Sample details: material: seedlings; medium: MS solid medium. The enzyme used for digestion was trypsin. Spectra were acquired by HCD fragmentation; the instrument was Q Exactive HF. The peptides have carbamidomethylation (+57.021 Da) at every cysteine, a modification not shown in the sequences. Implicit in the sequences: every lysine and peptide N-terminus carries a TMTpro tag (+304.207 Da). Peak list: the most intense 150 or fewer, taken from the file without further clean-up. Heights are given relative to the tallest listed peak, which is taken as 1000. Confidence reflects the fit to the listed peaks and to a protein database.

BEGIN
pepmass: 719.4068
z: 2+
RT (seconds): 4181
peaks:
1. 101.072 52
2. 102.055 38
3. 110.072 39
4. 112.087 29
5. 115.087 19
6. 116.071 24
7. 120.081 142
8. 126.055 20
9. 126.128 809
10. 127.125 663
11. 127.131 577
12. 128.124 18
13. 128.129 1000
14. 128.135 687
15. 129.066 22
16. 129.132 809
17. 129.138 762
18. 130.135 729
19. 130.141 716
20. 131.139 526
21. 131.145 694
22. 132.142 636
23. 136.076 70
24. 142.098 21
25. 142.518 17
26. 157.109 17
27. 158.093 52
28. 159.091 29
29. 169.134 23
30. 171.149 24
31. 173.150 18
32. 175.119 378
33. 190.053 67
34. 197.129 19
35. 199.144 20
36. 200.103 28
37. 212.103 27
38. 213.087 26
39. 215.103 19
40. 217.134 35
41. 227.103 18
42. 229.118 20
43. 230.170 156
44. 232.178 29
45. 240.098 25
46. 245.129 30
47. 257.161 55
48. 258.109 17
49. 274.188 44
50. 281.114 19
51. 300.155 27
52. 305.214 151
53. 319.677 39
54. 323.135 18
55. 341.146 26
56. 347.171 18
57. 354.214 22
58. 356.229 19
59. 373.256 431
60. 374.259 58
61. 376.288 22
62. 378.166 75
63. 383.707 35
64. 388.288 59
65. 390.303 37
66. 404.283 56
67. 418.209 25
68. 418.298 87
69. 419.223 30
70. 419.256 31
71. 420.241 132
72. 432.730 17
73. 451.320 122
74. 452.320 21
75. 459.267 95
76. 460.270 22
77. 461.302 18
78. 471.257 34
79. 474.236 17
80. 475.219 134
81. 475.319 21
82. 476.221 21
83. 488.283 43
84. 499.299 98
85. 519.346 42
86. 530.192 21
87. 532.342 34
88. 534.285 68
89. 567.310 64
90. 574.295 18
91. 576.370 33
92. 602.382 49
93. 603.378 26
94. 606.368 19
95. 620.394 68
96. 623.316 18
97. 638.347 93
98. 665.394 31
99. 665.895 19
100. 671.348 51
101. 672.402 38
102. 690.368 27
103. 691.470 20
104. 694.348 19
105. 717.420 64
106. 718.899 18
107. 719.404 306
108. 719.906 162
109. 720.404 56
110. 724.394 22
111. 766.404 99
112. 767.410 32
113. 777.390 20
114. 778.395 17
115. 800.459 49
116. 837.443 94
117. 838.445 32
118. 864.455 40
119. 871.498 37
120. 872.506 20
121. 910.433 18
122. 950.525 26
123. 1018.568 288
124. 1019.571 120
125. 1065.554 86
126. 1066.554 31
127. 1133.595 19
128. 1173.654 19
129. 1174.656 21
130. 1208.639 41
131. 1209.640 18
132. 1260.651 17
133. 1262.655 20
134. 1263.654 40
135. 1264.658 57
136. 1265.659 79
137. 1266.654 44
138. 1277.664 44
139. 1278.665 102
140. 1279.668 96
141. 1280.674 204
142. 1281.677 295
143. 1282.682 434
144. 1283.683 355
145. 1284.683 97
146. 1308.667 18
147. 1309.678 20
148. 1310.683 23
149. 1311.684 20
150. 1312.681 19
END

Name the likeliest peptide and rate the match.
DFAQAIDVVR
Estimated confidence: almost certain, 99%
Runners-up: none

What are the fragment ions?
y1 (175.119); y2 (274.188); y3 (373.256); y4 (488.283); y6 (672.402); y7 (800.459); y8 (871.498); y9 (1018.568); b1 (420.241); b2 (567.310); b3 (638.347); b4 (766.404); b5 (837.443); b6 (950.525); b7 (1065.554); y1-H2O (157.109); y1-NH3 (158.093); y2-NH3 (257.161); y3-NH3 (356.229); y4-NH3 (471.257); p++ (719.404); int(AID) (300.155); int(FAQ) (347.171); int(FAQA) (418.209); imm(Q) (101.072); imm(R-NH3) (112.087); imm(F) (120.081); intact tag (305.214); reporter ion (126.128); reporter ion (127.125); reporter ion (127.131); reporter ion (128.124); reporter ion (128.129); reporter ion (128.135); reporter ion (129.132); reporter ion (129.138); reporter ion (130.135); reporter ion (130.141); reporter ion (131.139); reporter ion (131.145); reporter ion (132.142); y3 M+1 (374.259); p++ M+1 (719.906); p++ M+2 (720.404); b4 M+1 (767.410); b5 M+1 (838.445); y8 M+1 (872.506); y9 M+1 (1019.571); b7 M+1 (1066.554)

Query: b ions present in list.
b1, b2, b3, b4, b5, b6 and b7.